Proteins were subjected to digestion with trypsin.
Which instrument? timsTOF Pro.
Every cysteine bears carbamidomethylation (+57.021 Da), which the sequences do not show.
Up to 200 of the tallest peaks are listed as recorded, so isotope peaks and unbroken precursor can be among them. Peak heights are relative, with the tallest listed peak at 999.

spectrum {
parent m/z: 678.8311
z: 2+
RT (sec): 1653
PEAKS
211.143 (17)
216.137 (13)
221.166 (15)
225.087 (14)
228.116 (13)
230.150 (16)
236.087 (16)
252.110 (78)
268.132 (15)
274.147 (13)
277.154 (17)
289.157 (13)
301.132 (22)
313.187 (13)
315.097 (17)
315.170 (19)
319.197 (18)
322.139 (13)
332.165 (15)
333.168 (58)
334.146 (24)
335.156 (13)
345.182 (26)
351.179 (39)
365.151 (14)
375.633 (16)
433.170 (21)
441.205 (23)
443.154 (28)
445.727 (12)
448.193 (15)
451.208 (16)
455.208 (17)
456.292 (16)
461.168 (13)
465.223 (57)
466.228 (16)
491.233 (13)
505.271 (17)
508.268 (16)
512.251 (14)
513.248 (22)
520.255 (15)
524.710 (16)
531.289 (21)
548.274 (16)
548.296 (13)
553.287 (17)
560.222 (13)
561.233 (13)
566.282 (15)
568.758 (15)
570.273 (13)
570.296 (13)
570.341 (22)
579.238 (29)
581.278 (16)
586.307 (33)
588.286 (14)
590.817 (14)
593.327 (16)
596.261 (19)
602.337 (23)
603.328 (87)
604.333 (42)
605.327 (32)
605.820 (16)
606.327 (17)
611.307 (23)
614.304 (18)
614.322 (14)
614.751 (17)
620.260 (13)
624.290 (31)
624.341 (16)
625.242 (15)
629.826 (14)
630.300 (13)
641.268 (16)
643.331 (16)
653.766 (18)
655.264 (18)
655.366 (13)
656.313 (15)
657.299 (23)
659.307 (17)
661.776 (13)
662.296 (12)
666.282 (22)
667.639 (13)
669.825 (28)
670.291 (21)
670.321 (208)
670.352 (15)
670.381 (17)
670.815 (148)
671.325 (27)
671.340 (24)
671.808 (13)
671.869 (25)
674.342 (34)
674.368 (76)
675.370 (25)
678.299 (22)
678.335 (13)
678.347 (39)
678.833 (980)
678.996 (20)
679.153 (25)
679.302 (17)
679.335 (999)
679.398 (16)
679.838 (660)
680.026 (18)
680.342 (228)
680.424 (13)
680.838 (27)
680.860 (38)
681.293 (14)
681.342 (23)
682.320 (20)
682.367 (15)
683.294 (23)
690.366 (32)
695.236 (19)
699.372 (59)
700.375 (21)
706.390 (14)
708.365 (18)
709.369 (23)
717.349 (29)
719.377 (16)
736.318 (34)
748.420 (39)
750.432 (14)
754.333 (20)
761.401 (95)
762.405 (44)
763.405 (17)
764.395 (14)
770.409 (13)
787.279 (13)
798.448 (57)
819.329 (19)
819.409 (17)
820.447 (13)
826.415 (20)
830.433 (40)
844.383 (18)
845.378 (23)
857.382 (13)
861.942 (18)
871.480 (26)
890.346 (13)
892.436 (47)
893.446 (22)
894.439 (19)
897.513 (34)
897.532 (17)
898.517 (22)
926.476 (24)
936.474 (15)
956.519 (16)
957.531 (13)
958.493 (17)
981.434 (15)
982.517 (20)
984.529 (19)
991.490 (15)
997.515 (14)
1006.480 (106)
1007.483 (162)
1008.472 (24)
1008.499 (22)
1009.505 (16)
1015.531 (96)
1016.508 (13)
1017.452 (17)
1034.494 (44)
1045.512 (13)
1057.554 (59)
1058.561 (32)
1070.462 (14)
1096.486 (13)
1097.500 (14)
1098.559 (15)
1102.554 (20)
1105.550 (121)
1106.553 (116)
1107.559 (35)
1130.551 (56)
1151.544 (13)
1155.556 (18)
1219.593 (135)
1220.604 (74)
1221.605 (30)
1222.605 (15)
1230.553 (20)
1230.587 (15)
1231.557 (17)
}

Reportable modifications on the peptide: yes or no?
None.

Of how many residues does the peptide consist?
It has 12 residues.

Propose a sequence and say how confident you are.
HNVNMSAPIMSR (high)

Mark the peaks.
678.833: prec++; 670.321: prec-NH3++; 1219.593: y11; 1105.550: y10; 1106.553: y10 iso1; 1006.480: y9; 761.401: y7; 603.328: y5; 252.110: b2; 674.368: y6; 1220.604: y11 iso1; 333.168: b3-H2O; 465.223: b4; 892.436: y8; 762.405: y7 iso1; 604.333: y5 iso1; 351.179: b3; 1107.559: y10 iso2; 736.318: b7-H2O; 586.307: y5-NH3; 1221.605: y11 iso2; 579.238: b5-NH3; 669.825: prec-H2O++; 675.370: y6 iso1; 683.294: b6; 893.446: y8 iso1; 754.333: b7; 596.261: b5; 553.287: y10++; 763.405: y7 iso2; 466.228: b4 iso1; 332.165: int(IMS); 448.193: b4-NH3; 1222.605: y11 iso3